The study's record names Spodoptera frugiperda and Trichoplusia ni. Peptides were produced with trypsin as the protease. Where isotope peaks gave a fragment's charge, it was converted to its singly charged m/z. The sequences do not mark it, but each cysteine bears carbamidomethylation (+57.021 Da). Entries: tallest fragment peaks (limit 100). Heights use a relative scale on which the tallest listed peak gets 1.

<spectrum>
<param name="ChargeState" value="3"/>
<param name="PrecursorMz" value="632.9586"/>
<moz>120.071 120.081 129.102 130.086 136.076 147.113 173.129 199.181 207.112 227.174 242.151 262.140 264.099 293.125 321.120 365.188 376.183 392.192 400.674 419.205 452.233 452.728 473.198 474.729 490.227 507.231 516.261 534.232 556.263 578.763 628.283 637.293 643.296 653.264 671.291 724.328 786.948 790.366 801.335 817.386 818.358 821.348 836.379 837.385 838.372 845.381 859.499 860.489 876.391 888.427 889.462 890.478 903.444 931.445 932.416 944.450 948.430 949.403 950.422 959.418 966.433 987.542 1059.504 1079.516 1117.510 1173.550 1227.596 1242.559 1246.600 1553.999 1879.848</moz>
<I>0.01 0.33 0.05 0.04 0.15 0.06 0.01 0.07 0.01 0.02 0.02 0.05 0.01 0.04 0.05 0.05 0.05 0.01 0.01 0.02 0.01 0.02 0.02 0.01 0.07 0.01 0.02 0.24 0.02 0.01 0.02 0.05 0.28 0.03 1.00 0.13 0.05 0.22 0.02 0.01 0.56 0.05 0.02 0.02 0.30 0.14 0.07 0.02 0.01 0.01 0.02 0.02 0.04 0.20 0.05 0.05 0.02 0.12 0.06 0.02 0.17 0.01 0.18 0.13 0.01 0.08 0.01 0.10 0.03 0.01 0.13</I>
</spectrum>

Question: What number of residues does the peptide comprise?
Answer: The peptide is 15 residues long.

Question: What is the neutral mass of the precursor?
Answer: (m/z − 1.00728) × 3 = 1895.854 Da.

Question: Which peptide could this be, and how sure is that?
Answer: DRFDHFLQNSFNNDK
How sure: confident, 99%

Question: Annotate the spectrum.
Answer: y1 = 147.113, y2 = 262.140, y3 = 376.183, y4 = 490.227, y5 = 637.293, y6 = 724.328, y7 = 838.372, y8 = 966.433, y9 = 1079.516, b3 = 419.205, b4 = 534.232, b5 = 671.291, b6 = 818.358, b7 = 931.445, b8 = 1059.504, b9 = 1173.550, y1-H2O = 129.102, y1-NH3 = 130.086, y4-NH3 = 473.198, y7-NH3 = 821.348, y8-NH3 = 949.403, b6-NH3 = 801.335, b9-NH3^2 = 578.763, b10-H2O = 1242.559, a5 = 643.296, a6 = 790.366, a7 = 903.444, int LQ = 242.151, int RFDH = 556.263, imm F = 120.081